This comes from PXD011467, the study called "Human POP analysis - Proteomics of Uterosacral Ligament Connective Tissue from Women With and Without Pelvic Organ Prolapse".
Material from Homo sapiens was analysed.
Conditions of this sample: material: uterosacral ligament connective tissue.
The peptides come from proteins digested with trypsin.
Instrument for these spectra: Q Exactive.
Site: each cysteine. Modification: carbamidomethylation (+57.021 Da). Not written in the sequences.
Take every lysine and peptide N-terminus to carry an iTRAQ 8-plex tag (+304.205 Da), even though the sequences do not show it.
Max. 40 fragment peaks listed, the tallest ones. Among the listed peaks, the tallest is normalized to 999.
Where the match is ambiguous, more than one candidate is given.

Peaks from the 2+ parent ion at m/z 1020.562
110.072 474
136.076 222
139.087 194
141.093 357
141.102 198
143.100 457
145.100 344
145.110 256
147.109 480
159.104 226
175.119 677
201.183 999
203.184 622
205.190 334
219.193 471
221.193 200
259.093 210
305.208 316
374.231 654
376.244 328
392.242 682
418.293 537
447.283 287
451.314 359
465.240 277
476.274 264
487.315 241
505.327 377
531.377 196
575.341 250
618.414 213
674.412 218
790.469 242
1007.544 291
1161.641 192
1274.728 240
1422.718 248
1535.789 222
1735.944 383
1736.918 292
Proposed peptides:
#1 SILGTLTVEQIYQDR	90%
Elemental formula: C83[13C]7H150N23[15N]O29
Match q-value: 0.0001
Taxon: Homo sapiens
Measured neutral mass: 2039.109 Da
Stretches of unproven order: G4-D14
Peak labels:
m/z 136.08: immonium Y
m/z 175.12: y1
m/z 392.24: b1
m/z 487.32: b2-H2O
m/z 505.33: b2
m/z 618.41: b3
m/z 1422.72: y12
m/z 1535.79: y13